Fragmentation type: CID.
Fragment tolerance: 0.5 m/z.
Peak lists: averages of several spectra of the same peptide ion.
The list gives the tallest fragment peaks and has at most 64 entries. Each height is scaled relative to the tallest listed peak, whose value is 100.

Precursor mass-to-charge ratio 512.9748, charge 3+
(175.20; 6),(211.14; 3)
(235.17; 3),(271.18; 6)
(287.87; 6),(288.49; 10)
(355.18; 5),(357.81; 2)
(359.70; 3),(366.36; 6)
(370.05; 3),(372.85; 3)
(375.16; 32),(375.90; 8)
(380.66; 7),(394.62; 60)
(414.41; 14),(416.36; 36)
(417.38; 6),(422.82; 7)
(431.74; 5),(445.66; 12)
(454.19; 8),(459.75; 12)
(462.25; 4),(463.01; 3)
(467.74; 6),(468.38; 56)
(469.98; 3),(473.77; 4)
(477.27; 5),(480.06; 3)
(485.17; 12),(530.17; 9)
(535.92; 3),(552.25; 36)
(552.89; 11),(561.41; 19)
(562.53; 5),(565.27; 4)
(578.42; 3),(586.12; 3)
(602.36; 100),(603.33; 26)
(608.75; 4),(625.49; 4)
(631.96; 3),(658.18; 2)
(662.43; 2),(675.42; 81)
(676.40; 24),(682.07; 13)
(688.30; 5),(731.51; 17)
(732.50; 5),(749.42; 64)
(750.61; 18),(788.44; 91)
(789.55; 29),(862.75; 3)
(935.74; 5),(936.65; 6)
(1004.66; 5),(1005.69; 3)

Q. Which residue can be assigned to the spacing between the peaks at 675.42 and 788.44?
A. It works out to 113.02, which fits leucine or isoleucine (L/I) (residue mass 113.08).

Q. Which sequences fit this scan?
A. (tmt)-ALFNLFSVQLR, probability 0.99

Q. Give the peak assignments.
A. y1+ = 175.20; y2-NH3+ = 271.18; y6++ = 375.16; b5++ = 394.62; b2+ = 414.41; y3+ = 416.36; y3+ M+1 = 417.38; y7++ = 431.74; b6-H2O++ or b6-NH3++ = 459.75; b6++ = 468.38; b8-H2O++ = 552.25; b3+ or b8++ = 561.41; y5+ = 602.36; y5+ M+1 = 603.33; b9++ = 625.49; b4+ = 675.42; b4+ M+1 = 676.40; b10++ = 682.07; y6-H2O+ = 731.51; y6-H2O+ M+1 = 732.50; y6+ = 749.42; y6+ M+1 = 750.61; b5+ = 788.44; b5+ M+1 = 789.55; b6+ = 935.74

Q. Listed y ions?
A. y1, y3, y5, y6 and y7.

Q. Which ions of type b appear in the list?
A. b2, b4, b5, b6, b9 and b10.

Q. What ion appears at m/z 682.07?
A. At m/z 682.07 the ion is b10++, which denotes the first 10 residues (ALFNLFSVQL), charge 2+.